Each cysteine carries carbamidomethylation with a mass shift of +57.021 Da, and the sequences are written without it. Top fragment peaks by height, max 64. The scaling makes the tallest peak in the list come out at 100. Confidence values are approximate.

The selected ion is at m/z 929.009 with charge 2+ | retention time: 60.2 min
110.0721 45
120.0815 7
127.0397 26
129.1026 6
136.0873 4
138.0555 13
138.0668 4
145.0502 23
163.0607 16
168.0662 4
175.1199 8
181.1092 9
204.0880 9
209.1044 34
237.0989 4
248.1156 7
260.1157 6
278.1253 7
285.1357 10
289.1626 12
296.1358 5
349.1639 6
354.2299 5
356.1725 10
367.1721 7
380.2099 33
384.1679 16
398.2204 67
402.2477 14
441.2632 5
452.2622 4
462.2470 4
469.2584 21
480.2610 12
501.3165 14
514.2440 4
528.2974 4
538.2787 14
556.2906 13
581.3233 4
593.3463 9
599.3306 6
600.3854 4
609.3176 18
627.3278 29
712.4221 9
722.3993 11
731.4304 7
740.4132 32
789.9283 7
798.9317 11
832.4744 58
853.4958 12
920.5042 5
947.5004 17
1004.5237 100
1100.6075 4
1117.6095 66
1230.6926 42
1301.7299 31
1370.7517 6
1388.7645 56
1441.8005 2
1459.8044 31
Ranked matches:
- LFHASALLGDTMVVLGGR (confidence 99%)
Molecular formula: C83H137N23O23S
Matched intensity: 83%
Backbone bonds with an ion: 15 of 17
Organism: Homo sapiens
Measured neutral mass: 1856.003 Da
Residues the ladder does not order: L1-F2
Annotated peaks:
| m/z | ion |
|---|---|
| 175.12 | y(1) |
| 289.16 | y(3) |
| 402.25 | y(4) |
| 501.32 | y(5) |
| 600.39 | y(6) |
| 731.43 | y(7) |
| 832.47 | y(8) |
| 947.50 | y(9) |
| 1004.52 | y(10) |
| 1117.61 | y(11) |
| 1230.69 | y(12) |
| 1301.73 | y(13) |
| 1388.76 | y(14) |
| 1459.80 | y(15) |
| 798.93 | y(16)^2 |
| 398.22 | b(3) |
| 469.26 | b(4) |
| 556.29 | b(5) |
| 627.33 | b(6) |
| 740.41 | b(7) |
| 853.50 | b(8) |
| 1370.75 | y(14)-H2O |
| 1441.80 | y(15)-H2O |
| 789.93 | y(16)-H2O^2 |
| 380.21 | b(3)-H2O |
| 538.28 | b(5)-H2O |
| 609.32 | b(6)-H2O |
| 722.40 | b(7)-H2O |
| 441.26 | a(4) |
| 528.30 | a(5) |
| 599.33 | a(6) |
| 712.42 | a(7) |
| 920.50 | p-NH3^2 |
| 181.11 | HA-CO internal |
| 209.10 | HA internal |
| 278.13 | HAS-H2O internal |
| 285.14 | FH internal |
| 296.14 | HAS internal |
| 356.17 | FHA internal |
| 367.17 | HASA internal |
| 110.07 | immonium H |
| 120.08 | immonium F |

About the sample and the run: The biological source of the sample is Homo sapiens. enzyme=trypsin. Peptide fragmentation: HCD.